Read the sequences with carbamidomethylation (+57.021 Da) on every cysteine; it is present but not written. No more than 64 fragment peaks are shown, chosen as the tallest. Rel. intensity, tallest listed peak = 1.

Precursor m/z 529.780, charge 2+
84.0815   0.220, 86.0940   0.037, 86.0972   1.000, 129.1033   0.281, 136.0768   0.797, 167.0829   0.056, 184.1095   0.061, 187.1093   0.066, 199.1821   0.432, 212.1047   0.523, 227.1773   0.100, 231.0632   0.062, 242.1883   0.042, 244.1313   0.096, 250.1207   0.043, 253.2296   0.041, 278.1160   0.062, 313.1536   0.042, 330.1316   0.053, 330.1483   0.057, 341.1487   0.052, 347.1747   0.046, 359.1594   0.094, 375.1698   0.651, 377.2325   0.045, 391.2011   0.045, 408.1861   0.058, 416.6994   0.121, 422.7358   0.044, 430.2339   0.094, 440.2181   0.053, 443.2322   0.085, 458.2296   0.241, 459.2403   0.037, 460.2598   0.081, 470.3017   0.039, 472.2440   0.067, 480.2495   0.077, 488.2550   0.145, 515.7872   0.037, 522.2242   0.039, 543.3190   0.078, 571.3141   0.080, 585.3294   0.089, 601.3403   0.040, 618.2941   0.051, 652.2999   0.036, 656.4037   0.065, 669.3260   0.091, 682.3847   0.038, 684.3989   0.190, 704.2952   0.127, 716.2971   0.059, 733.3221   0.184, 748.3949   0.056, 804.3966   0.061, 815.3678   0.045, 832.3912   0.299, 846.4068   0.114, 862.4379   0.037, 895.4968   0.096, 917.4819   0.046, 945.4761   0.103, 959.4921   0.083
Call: no peptide assigned

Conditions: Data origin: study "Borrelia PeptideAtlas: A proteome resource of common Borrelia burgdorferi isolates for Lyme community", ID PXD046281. The specimen is from Borreliella burgdorferi.